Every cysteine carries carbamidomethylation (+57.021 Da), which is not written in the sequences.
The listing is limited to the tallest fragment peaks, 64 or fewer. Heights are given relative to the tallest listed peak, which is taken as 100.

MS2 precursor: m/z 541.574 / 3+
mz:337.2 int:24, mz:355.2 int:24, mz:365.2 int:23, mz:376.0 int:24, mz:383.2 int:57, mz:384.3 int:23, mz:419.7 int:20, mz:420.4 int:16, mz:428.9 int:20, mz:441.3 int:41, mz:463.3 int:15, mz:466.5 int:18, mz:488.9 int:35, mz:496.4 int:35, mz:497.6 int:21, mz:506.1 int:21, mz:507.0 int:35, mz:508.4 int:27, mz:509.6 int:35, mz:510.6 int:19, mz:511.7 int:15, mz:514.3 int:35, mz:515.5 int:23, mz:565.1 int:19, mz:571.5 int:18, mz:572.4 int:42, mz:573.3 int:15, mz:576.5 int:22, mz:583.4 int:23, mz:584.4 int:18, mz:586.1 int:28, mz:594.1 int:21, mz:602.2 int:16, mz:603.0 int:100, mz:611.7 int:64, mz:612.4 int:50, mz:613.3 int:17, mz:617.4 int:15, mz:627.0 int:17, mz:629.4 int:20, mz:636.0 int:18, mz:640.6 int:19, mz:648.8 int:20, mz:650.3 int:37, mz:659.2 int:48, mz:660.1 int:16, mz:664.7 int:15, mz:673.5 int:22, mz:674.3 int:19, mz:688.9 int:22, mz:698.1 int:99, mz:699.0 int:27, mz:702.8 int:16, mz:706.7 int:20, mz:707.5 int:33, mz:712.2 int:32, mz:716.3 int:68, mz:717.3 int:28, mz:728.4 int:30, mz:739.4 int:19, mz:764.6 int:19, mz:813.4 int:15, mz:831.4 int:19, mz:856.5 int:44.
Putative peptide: EASILS(+27.99)YDGSMYMK
Match probability: 0.85
Close rivals: none found
Bonds covered: 10 of 13 | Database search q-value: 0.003 | Measured neutral mass: 1621.700 Da
Fragment matches: 441.3: y3 | 514.3: b5 | 572.4: y4 | 573.3: y4 isotope | 611.7: y10++ | 629.4: b6 | 659.2: y5 | 660.1: y5 isotope | 673.5: b12++ | 712.2: y12++ | 716.3: y6 | 717.3: y6 isotope | 831.4: y7

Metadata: Organisms in this study: Mus musculus and Rattus norvegicus. Conditions of this sample: material: brain membrane fraction; treatment: affinity purification with anti-NRX3; method: Orbitrap Elite, CID top10. Digested with trypsin. Fragment m/z values are accurate only to about 0.5.